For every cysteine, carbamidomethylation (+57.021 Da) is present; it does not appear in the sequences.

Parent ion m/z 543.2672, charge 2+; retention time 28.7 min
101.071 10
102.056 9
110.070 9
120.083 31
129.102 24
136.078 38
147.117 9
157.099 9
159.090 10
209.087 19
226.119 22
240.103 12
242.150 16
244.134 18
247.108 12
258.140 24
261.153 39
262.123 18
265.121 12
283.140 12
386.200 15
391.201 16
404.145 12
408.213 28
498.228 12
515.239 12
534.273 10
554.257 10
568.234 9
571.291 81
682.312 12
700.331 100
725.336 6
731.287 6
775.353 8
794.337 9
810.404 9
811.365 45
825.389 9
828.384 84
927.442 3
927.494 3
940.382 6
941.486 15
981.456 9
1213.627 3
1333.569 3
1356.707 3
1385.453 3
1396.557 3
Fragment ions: y2 261.15, y4 571.29, y5 700.33, y6 828.38, y7 941.49, b3 258.14, b4 386.20, b5 515.24, b7 825.39, y1-H2O 129.10, y2-NH3 244.13, y3-NH3 391.20, y4-NH3 554.26, y5-H2O 682.31, y6-NH3 811.37, y8-NH3 981.46, b5-NH3 498.23, internal LQ 242.15, internal QEYF 568.23, Q immonium 101.07, F immonium 120.08, Y immonium 136.08
Assignment: SGLQEYFNK, 99%
Formula: C49H72N12O16
Precursor error: +0.8 ppm
Share of listed intensity explained: 70%
Bond coverage: 5 of 8
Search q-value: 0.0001
Precursor neutral mass: 1084.520 Da

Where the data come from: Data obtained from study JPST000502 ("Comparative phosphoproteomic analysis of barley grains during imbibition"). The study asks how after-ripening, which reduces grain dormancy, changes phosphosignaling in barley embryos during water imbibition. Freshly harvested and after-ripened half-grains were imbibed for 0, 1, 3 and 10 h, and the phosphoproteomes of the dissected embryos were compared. Sample conditions: organism: Hordeum vulgare; strain: Golden Promise; material: embryo; extract: phosphopeptide enrichment (HAMMOC, titania). Peptides were generated by digestion with trypsin. Instrument | TripleTOF 5600.